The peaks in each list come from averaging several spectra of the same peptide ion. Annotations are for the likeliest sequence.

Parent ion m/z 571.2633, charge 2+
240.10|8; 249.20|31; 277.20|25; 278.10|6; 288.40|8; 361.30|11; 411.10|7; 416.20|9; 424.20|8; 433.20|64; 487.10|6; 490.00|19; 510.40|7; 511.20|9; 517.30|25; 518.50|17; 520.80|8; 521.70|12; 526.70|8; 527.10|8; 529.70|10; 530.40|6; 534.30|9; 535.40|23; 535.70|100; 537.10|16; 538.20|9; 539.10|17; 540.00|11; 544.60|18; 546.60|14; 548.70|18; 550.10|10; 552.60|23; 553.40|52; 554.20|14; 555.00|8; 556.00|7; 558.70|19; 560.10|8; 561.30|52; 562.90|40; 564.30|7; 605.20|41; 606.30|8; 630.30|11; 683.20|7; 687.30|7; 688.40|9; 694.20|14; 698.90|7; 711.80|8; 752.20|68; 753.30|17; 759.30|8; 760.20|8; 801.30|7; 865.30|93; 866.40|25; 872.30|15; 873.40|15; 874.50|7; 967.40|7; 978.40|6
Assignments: a2 249.20 | b2 277.20 | y3 361.30 | y7^2 433.20 | y4 or y8^2 490.00 | b4 537.10 | y5 605.20 | y5 13C 606.30 | y6 752.20 | y6 13C 753.30 | y7 865.30 | y7 13C 866.40 | b8 967.40 | y8 978.40
Sequences that fit:
#1 YLIM[+15.9949]DEADR (confidence 0.99)
Formula: C48H76N12O18S; Share of listed intensity explained: 37%; Bonds covered: 6 of 8; Species: Schizosaccharomyces pombe; Residues the ladder does not order: D5-E6, A7-D8

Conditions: Source organism: Schizosaccharomyces pombe. The method of fragmentation was CID. Fragment masses are of low resolution, good to about 0.5 m/z.